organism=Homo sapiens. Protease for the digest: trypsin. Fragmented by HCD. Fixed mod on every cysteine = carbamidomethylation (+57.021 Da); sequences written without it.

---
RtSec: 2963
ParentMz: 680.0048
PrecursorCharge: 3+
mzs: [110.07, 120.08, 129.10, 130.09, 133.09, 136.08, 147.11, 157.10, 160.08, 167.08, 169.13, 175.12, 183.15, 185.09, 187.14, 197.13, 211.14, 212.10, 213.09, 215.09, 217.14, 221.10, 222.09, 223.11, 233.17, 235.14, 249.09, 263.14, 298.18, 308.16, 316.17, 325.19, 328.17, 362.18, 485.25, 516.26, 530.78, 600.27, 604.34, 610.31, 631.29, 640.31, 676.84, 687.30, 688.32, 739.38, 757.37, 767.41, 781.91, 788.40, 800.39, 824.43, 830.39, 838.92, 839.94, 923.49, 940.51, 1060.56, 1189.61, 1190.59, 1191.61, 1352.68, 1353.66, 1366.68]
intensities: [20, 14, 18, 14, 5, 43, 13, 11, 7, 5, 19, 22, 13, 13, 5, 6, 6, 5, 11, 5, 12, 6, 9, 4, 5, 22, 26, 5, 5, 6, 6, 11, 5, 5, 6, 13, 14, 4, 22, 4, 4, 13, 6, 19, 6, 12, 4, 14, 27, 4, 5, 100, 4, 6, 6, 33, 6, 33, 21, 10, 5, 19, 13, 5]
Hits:
* M[+15.9949]TINPIYEHVGYTTLNR (near certain)
PTMs: oxidation on M1 | Elemental formula: C90H140N24O28S | Theoretical neutral mass: 2036.9990 Da | Mass error: -3.1 ppm | Intensity explained: 62% | Backbone bonds with an ion: 11 of 16 | Protein: N-chimaerin (CHN1, P15882) | Species: Homo sapiens
Assignments: immonium H 110.07 | internal-VG-CO 129.10 | immonium Y 136.08 | internal-VG 157.10 | y1 175.12 | internal-PI-CO 183.15 | b2-CH4SO 185.09 | internal-PI 211.14 | internal-NP 212.10 | a2 221.10 | b2 249.09 | b3-CH4SO 298.18 | internal-INP 325.19 | b3 362.18 | y9 2+ 530.78 | y5 604.34 | y11 2+ 676.84 | internal-PIYEHV 739.38 | y6 767.41 | y13 2+ 781.91 | y7 824.43 | y14 2+ 838.92 | y8 923.49 | y9 1060.56 | y10 1189.61 | y11 1352.68